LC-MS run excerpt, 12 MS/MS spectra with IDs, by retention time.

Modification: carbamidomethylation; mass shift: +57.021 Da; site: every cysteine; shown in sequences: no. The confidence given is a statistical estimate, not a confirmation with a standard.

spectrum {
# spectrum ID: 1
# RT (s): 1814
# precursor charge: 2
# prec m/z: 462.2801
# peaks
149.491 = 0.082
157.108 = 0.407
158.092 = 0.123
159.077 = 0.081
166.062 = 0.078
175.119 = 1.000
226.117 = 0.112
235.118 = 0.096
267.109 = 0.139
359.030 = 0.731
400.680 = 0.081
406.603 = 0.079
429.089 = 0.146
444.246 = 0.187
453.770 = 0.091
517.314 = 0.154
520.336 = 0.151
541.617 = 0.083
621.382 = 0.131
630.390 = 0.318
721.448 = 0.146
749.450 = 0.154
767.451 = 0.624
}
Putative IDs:
1) RHLLTQR [0.99]
Backbone bonds with an ion: 6 of 6
Protein: Pre-mRNA-processing-splicing factor 8 (PRPF8, Q6P2Q9)
Order taken from the database: none
Matched peaks: 175.119 is y1+, 767.451 is y6+, 157.108 is y1-H2O+, 630.390 is y5+, 749.450 is b6+, 517.314 is y4+, 520.336 is b4+, 721.448 is a6+, 621.382 is b5+, 158.092 is y1-NH3+, 453.770 is prec-NH3++

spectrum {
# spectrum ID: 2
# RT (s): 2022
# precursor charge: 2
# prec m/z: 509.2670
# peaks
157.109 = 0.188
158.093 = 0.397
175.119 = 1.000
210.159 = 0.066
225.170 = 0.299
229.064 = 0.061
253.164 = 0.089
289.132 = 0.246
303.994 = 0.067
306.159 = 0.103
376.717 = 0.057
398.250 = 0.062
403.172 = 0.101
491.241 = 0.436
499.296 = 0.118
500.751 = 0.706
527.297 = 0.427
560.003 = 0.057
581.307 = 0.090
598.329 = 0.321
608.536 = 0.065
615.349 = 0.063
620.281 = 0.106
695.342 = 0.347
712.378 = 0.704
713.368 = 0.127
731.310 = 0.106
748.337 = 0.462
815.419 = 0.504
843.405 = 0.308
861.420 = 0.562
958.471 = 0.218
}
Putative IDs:
1) RLQEANMR [0.99]
Backbone bonds with an ion: 7 of 7
Protein: Rab GTPase-activating protein 1 (RABGAP1, Q9Y3P9)
Order taken from the database: none
Matched peaks: 175.119 is y1+, 500.751 is prec-NH3++, 712.378 is b6+, 861.420 is y7+, 815.419 is a7+, 748.337 is y6+, 491.241 is y4+, 527.297 is b4+, 158.093 is y1-NH3+, 695.342 is b6-NH3+, 598.329 is b5+, 843.405 is b7+, 289.132 is y2-NH3+, 157.109 is y1-H2O+, 499.296 is a4+, 620.281 is y5+, 731.310 is y6-NH3+, 306.159 is y2+, 403.172 is y3-NH3+, 581.307 is b5-NH3+, 253.164 is b2-NH3+, 398.250 is b3+

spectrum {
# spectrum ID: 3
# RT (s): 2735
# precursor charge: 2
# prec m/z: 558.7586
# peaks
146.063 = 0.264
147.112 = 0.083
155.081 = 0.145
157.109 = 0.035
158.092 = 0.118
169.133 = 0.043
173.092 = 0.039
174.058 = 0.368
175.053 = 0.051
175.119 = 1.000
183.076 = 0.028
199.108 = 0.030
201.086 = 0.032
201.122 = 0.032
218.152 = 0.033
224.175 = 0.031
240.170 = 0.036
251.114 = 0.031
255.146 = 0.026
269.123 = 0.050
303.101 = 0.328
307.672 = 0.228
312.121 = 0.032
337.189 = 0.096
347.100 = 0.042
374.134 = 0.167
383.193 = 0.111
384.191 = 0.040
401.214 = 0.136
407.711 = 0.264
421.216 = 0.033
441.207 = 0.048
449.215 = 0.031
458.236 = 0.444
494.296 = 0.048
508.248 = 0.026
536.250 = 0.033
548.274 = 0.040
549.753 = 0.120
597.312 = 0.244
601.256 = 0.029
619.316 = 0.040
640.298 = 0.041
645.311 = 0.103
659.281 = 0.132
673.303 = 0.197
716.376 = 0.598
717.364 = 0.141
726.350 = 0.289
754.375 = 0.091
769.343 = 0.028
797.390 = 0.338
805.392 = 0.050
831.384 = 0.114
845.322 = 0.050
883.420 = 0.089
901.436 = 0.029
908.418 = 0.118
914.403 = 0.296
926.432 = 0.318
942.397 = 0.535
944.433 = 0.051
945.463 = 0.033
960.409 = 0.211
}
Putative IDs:
1) [Acetyl]-MEAERGPER [0.99]
Backbone bonds with an ion: 7 of 8
Protein: Tubulin--tyrosine ligase-like protein 12 (TTLL12, Q14166)
Order taken from the database: P7-E8
Matched peaks: 175.119 is y1+, 942.397 is b8+, 458.236 is y4+, 174.058 is b1+, 797.390 is y7-NH3+, 303.101 is b2+, 926.432 is y8-NH3+, 914.403 is a8+, 726.350 is y6-NH3+, 146.063 is a1+, 407.711 is y7++, 597.312 is y5-NH3+, 307.672 is y5++, 374.134 is b3+, 155.081 is internal GP, 401.214 is y3+, 659.281 is b5+, 549.753 is prec-H2O++, 158.092 is y1-NH3+, 441.207 is y4-NH3+, 384.191 is y3-NH3+, 173.092 is internal EA-CO, 157.109 is y1-H2O+, 201.086 is internal EA, 183.076 is internal EA-H2O

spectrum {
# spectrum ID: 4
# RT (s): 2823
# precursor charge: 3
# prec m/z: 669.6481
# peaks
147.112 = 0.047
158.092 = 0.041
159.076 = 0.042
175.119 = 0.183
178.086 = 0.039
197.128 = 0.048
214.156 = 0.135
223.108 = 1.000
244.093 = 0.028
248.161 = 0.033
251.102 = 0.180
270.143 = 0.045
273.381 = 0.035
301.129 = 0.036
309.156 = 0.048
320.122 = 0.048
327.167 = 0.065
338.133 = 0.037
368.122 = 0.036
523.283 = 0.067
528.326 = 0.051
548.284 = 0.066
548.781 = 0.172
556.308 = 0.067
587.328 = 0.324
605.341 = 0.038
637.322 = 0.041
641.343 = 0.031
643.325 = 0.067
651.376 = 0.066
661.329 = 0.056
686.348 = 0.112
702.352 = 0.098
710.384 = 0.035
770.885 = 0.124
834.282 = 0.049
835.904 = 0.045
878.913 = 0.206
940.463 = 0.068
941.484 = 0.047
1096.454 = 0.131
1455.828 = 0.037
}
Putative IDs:
1) SYSEHDDERVNFPQRK [0.90]
Backbone bonds with an ion: 7 of 15
Protein: Nuclear RNA export factor 1 (NXF1, Q9UBU9)
Order taken from the database: S1-Y2, E8-F12, P13-R15
Matched peaks: 223.108 is a2+, 587.328 is y9++, 878.913 is y14++, 251.102 is b2+, 770.885 is y12++, 702.352 is y11++, 528.326 is y4+, 834.282 is b7+, 320.122 is b3-H2O+, 147.112 is y1+, 338.133 is b3+, 368.122 is internal HDD

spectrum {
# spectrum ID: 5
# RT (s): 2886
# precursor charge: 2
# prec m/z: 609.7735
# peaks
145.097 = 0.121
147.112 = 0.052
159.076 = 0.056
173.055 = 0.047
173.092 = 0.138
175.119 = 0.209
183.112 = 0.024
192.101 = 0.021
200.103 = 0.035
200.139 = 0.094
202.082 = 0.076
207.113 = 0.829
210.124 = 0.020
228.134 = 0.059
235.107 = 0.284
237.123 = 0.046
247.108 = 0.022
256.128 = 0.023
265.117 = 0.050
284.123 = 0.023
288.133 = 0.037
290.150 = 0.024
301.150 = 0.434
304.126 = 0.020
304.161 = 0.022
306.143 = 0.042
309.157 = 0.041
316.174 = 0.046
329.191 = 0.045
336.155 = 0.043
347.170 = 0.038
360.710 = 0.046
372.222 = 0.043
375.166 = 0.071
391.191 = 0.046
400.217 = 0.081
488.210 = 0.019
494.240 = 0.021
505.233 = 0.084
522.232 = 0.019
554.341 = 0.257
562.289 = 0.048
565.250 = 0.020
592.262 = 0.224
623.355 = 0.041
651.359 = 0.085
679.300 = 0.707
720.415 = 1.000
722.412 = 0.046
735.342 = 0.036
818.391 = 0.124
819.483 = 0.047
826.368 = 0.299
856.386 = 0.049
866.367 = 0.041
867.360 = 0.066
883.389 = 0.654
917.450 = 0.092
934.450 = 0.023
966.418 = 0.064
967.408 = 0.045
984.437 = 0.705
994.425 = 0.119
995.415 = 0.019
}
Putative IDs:
1) AYTGFSSNSER [0.99]
Backbone bonds with an ion: 9 of 10
Protein: Protein phosphatase 1G (PPM1G, O15355)
Order taken from the database: A1-Y2
Matched peaks: 207.113 is a2+, 679.300 is y6+, 984.437 is y9+, 883.389 is y8+, 826.368 is y7+, 235.107 is b2+, 592.262 is y5+, 175.119 is y1+, 505.233 is y4+, 202.082 is internal SN, 375.166 is b4-H2O+, 966.418 is y9-H2O+, 159.076 is internal TG, 265.117 is internal YT, 391.191 is y3+, 237.123 is internal YT-CO, 967.408 is y9-NH3+, 336.155 is b3+, 306.143 is internal TGF, 866.367 is y8-NH3+, 288.133 is internal TGF-H2O, 304.161 is y2+, 247.108 is internal YT-H2O, 565.250 is y10-H2O++, 488.210 is y4-NH3+, 522.232 is b5-H2O+

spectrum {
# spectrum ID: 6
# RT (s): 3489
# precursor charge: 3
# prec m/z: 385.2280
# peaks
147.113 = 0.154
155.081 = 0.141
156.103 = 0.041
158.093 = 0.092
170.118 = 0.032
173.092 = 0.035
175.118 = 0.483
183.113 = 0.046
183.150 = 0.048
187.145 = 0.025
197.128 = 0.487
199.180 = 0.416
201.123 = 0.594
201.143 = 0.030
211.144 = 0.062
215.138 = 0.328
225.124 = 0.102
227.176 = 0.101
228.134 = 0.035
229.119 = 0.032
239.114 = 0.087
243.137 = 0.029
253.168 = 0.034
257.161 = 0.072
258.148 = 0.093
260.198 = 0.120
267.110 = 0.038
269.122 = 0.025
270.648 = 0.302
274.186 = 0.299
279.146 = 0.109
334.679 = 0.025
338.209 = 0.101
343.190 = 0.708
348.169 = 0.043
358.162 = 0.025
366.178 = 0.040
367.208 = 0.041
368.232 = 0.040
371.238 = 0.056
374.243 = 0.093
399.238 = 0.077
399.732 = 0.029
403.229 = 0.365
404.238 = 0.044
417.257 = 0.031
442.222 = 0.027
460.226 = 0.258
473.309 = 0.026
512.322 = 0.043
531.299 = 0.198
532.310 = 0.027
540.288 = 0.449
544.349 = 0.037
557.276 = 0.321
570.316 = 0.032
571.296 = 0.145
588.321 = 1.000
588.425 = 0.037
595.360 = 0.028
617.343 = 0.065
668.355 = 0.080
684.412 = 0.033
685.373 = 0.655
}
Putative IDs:
1) ELLLPGNNRK [0.99]
Backbone bonds with an ion: 7 of 9
Protein: Intercellular adhesion molecule 1 (ICAM1, P05362)
Order taken from the database: E1-L2, N8-R9
Matched peaks: 588.321 is y5+, 343.190 is y6++, 685.373 is y6+, 215.138 is a2+, 531.299 is y4+, 147.113 is y1+, 571.296 is y5-NH3+, 225.124 is b2-H2O+, 338.209 is b3-H2O+, 417.257 is y3+, 243.137 is b2+, 399.732 is y7++, 334.679 is y6-NH3++, 269.122 is internal PGN

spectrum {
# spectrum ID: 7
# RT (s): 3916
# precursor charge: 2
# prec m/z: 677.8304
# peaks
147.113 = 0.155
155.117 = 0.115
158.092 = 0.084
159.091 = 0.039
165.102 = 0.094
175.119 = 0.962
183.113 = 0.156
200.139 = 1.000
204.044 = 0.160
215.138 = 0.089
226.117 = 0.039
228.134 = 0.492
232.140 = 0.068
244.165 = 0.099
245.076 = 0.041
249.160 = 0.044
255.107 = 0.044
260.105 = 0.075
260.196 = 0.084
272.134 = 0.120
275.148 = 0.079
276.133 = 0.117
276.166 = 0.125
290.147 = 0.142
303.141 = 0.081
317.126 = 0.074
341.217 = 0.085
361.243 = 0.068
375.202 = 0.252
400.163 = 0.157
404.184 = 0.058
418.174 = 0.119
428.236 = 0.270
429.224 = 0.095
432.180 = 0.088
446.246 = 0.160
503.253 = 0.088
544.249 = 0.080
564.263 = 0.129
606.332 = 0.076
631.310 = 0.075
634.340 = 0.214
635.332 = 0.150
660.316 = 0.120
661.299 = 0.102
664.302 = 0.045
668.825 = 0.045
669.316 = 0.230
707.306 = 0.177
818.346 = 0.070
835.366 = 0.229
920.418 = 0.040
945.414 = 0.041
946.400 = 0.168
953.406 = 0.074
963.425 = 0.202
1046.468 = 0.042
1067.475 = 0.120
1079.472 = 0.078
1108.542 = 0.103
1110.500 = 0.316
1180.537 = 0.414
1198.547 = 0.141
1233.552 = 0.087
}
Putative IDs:
1) NLFQQYDRDR [0.99]
Backbone bonds with an ion: 5 of 9
Protein: Peflin (PEF1, Q9UBV8)
Order taken from the database: N1-L2, Q4-D7
Matched peaks: 200.139 is a2+, 175.119 is y1+, 228.134 is b2+, 1180.537 is b9+, 1110.500 is y8-NH3+, 428.236 is y3-H2O+, 375.202 is b3+, 669.316 is prec-NH3++, 835.366 is y6-NH3+, 963.425 is y7-NH3+, 707.306 is y5-NH3+, 446.246 is y3+, 290.147 is y2+, 564.263 is y8++, 272.134 is y2-H2O+, 276.133 is internal FQ, 429.224 is y3-NH3+, 158.092 is y1-NH3+, 544.249 is y4-NH3+, 668.825 is prec-H2O++

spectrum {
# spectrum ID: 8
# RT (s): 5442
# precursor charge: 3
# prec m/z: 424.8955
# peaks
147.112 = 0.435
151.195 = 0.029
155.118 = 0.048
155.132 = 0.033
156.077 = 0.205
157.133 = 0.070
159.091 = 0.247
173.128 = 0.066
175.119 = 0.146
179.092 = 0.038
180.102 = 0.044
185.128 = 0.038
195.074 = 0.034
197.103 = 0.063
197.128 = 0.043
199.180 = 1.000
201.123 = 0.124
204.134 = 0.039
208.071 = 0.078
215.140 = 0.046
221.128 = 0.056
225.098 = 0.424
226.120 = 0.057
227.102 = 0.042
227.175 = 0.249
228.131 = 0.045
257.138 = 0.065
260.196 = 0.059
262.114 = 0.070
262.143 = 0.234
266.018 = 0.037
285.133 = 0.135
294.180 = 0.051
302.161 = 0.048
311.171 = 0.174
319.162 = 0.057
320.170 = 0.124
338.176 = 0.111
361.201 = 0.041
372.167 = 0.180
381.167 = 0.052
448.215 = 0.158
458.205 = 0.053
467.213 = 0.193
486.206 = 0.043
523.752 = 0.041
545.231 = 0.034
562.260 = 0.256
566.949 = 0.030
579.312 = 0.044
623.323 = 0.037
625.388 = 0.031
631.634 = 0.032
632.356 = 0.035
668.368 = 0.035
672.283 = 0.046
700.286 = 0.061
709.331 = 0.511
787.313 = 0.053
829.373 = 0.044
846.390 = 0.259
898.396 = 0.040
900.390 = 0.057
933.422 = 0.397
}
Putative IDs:
1) ILLSHFNWDK [0.99]
Backbone bonds with an ion: 8 of 9
Protein: E3 ubiquitin-protein ligase ARIH1 (ARIH1, Q9Y4X5)
Order taken from the database: none
Matched peaks: 199.180 is a2+, 709.331 is y5+, 147.112 is y1+, 225.098 is internal SH, 933.422 is y7+, 846.390 is y6+, 562.260 is y4+, 227.175 is b2+, 159.091 is W immonium, 262.143 is y2+, 467.213 is y7++, 372.167 is internal SHF, 448.215 is y3+, 285.133 is internal HF, 201.123 is internal LS, 173.128 is internal LS-CO, 257.138 is internal HF-CO, 197.103 is internal SH-CO, 458.205 is y7-H2O++, 829.373 is y6-NH3+, 486.206 is internal SHFN, 523.752 is y8++, 545.231 is y4-NH3+

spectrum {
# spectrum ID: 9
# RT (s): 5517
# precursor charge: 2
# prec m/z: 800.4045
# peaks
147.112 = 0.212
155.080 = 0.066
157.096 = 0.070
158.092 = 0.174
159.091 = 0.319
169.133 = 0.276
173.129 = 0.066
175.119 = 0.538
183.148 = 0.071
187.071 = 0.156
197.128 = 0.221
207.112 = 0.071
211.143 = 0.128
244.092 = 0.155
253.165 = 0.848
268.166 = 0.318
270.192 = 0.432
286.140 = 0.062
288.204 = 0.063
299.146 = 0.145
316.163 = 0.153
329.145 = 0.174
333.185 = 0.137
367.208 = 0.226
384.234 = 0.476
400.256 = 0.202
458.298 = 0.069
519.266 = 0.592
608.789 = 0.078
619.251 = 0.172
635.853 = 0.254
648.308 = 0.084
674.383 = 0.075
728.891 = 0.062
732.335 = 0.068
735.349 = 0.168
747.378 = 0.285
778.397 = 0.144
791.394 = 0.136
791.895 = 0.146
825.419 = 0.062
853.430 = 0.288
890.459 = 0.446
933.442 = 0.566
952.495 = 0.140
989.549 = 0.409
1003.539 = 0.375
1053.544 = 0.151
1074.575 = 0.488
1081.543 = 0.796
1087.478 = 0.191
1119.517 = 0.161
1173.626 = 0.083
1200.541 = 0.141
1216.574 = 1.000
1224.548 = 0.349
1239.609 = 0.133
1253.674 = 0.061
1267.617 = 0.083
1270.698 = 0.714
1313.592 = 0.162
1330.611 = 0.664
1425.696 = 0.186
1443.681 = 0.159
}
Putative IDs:
1) IRNPWGEVEWTGR [0.99]
Backbone bonds with an ion: 9 of 12
Protein: Calpain-2 catalytic subunit (CAPN2, P17655)
Order taken from the database: I1-R2, G6-E7, T11-G12
Matched peaks: 1216.574 is y10+, 253.165 is b2-NH3+, 1081.543 is b9+, 1330.611 is y11+, 519.266 is y4+, 933.442 is y8+, 175.119 is y1+, 384.234 is b3+, 270.192 is b2+, 159.091 is W immonium, 853.430 is b7+, 747.378 is y6+, 367.208 is b3-NH3+, 1425.696 is b12+, 158.092 is y1-NH3+, 735.349 is y12-NH3++, 1313.592 is y11-NH3+, 1119.517 is y9+, 187.071 is internal GE, 316.163 is y3-NH3+, 1053.544 is a9+, 791.895 is prec-NH3++, 952.495 is b8+, 333.185 is y3+, 791.394 is prec-H2O++, 648.308 is y5+, 1267.617 is b10+, 608.789 is y10++, 286.140 is internal GEV

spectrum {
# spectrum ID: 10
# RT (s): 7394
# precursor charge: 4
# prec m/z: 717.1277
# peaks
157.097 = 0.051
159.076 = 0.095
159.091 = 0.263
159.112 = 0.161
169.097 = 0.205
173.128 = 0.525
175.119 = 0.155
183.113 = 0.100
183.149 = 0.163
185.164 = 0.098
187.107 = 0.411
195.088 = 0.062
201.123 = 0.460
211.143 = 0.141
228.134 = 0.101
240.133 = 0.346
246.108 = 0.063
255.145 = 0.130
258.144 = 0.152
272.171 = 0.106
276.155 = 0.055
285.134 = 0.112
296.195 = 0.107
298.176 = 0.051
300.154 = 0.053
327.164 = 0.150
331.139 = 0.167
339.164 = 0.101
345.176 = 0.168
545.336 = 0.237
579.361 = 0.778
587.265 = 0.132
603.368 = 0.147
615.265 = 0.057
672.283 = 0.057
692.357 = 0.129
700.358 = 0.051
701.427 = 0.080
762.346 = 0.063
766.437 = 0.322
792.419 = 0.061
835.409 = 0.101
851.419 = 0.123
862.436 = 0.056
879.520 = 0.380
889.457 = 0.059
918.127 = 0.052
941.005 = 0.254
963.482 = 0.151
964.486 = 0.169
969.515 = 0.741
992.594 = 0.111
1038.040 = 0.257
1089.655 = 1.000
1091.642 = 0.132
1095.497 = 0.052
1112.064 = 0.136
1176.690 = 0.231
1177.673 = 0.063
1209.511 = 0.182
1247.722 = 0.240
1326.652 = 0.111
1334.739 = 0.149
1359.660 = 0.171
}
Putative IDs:
1) LSISGWFHGPSLTRPPNYFEPPIPR [0.90]
Backbone bonds with an ion: 10 of 24
Protein: Prolyl 3-hydroxylase OGFOD1 (OGFOD1, Q8N543)
Order taken from the database: I3-F7, P10-L12, R14-E20, P21-I23
Matched peaks: 579.361 is y5+, 969.515 is y17++, 173.128 is a2+, 201.123 is b2+, 240.133 is internal ISG-H2O, 159.091 is W immonium, 1038.040 is y18++, 941.005 is y16++, 345.176 is internal SISG, 331.139 is internal SGW, 175.119 is y1+, 258.144 is internal ISG, 255.145 is y2-NH3+, 692.357 is b13++, 296.195 is b3-H2O+, 272.171 is y2+, 183.113 is b2-H2O+, 792.419 is y13++, 918.127 is y24+++, 298.176 is internal PSL

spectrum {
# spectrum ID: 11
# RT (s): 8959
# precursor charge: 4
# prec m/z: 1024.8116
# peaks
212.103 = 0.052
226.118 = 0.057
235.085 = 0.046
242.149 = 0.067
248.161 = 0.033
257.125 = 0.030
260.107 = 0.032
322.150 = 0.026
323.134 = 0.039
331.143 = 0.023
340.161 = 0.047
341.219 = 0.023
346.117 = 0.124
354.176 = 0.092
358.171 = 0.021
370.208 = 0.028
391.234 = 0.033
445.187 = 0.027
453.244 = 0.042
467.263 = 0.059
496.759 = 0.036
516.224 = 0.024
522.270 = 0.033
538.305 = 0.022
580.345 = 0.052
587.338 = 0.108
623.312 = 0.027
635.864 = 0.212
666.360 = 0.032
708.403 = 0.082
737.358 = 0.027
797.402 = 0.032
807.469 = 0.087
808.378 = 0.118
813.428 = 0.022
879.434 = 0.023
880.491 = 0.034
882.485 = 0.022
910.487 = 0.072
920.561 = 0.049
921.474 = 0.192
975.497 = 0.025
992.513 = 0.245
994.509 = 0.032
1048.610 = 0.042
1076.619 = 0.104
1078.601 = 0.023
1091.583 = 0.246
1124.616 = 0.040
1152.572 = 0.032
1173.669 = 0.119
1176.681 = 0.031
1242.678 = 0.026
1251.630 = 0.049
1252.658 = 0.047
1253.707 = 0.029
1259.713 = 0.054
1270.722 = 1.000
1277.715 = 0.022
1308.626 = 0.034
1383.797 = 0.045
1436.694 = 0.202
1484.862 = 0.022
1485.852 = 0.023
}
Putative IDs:
1) GVDHLTNAIAVCGQPQQLLQVLQQTLPPPVFQMLLTK [0.90]
Backbone bonds with an ion: 16 of 36
Protein: Mitochondrial import receptor subunit TOM20 homolog (TOMM20, Q15388)
Order taken from the database: G1-L5, A8-I9, P15-Q24, P29-V30, F31-L35, T36-K37
Matched peaks: 1270.722 is y11+, 1091.583 is b11+, 992.513 is b10+, 635.864 is y11++, 1436.694 is b14+, 921.474 is b9+, 346.117 is internal CGQ, 1173.669 is y10+, 587.338 is y10++, 1076.619 is y9+, 354.176 is internal QPQ, 708.403 is internal PQQLLQ, 242.149 is internal QL, 467.263 is internal PQQL, 226.118 is internal QP, 580.345 is internal PQQLL, 1251.630 is b12+, 340.161 is internal QQT-H2O, 1383.797 is y12+, 496.759 is b10++, 880.491 is y7+, 1308.626 is b13+, 248.161 is y2+, 522.270 is b5+, 391.234 is internal PPPV, 666.360 is internal PPPVFQ, 260.107 is internal VC, 257.125 is internal QQ, 1253.707 is y11-NH3+, 370.208 is internal QQL, 737.358 is b7+, 445.187 is internal VCGQ, 623.312 is b6+, 975.497 is b10-NH3+, 331.143 is internal AVC, 341.219 is internal LQV, 538.305 is internal PPPVF, 1484.862 is y13+, 358.171 is internal QQT

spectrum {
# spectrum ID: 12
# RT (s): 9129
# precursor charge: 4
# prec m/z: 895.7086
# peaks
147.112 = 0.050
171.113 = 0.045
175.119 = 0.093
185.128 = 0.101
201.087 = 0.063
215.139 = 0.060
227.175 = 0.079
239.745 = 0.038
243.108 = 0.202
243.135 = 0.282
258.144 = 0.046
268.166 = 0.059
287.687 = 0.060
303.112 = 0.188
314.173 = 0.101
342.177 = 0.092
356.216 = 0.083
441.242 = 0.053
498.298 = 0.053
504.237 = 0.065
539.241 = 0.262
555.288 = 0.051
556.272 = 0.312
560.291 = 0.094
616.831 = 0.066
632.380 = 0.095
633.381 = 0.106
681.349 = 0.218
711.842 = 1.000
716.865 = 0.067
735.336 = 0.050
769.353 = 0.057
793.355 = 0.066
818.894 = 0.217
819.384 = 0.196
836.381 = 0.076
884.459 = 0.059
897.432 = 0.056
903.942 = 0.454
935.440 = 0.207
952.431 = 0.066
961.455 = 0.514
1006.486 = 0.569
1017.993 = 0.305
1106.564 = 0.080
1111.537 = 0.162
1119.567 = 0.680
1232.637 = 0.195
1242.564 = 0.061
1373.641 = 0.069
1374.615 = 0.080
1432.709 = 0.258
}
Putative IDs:
1) KFESQDTVALLEAILDGIVDPVDSTLRDFCGR [0.99]
Backbone bonds with an ion: 18 of 31
Protein: DNA-dependent protein kinase catalytic subunit (PRKDC, P78527)
Order taken from the database: K1-D6, G17-I18, P21-D23, T25-D28, F29-G31
Matched peaks: 711.842 is y12++, 1119.567 is b10+, 1006.486 is b9+, 961.455 is y17++, 903.942 is y16++, 556.272 is y9++, 1017.993 is y18++, 243.135 is internal LE, 539.241 is y4+, 1432.709 is b13+, 681.349 is b12++, 818.894 is y14++, 935.440 is b8+, 1232.637 is b11+, 1111.537 is y9+, 314.173 is internal LEA, 185.128 is internal AL, 560.291 is b10++, 175.119 is y1+, 342.177 is y8+++, 356.216 is internal LLE, 227.175 is internal LL, 836.381 is b7+, 716.865 is b13++, 616.831 is b11++, 793.355 is y6-NH3+, 504.237 is y8-NH3++, 201.087 is internal EA, 215.139 is internal TL, 769.353 is y13++, 735.336 is b6+, 171.113 is internal VA

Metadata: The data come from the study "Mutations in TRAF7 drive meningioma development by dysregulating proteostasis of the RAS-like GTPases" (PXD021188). The sample under study is from Homo sapiens. Tryptic digests of meningeal cells; about 3 µg peptides on an Ultimate 3000 RSLCnano with in-house C18 column and 140 min gradient, coupled to a Q Exactive HF; data-dependent top-16 acquisition, positive mode, HCD. Experimental condition: material: primary meningeal cells; extract: tryptic digest, total proteome. The peptides come from proteins digested with trypsin. The instrument was Q Exactive HF.